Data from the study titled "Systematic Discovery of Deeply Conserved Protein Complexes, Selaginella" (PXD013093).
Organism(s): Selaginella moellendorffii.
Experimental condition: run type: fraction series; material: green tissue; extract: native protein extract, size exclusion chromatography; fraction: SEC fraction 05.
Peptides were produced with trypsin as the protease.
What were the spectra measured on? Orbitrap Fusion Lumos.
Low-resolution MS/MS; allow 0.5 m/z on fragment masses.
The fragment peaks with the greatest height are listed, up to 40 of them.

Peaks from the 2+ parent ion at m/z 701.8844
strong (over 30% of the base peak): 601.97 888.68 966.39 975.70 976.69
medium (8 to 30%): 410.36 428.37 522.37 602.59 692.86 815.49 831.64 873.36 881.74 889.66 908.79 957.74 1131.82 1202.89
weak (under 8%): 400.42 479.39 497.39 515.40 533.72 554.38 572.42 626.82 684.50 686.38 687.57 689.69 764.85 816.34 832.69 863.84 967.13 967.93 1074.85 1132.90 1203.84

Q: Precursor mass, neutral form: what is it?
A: 1401.754 Da. Working: subtract the proton mass 1.00728 from the m/z, then multiply by 2.

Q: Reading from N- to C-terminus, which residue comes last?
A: K (lysine).

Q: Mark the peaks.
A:
y4	522.37
y7 +PLV	831.64
y8 +G	888.68
y9 +S	975.70
y10 +V	1074.85
y11 +G	1131.82
y12 +A	1202.89
y12++	601.97
b5	428.37
b6 +S	515.40
b7 +G	572.42
b10 +PLV	881.74
y9-H2O	957.74
y9-H2O++	479.39
b5-H2O	410.36
b6-H2O	497.39
b7-H2O	554.38
a5	400.42
parent-H2O++	692.86
y7 iso1	832.69
y8 iso1	889.66
y9 iso1	976.69
y11 iso1	1132.90
y12 iso1	1203.84

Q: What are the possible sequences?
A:
1. TVAGVSGPLVM(+15.99)LDK	secure

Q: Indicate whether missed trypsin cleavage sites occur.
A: None present.

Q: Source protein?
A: Vacuolar proton pump subunit B (SELMODRAFT_182820, D8SUK7), residues 16 to 29; number of other genes with the same peptide: 1.

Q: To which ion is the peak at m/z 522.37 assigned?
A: m/z 522.37: y4, the last 4 residues (MLDK), charge 1+.

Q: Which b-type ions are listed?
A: b5, b6, b7 and b10.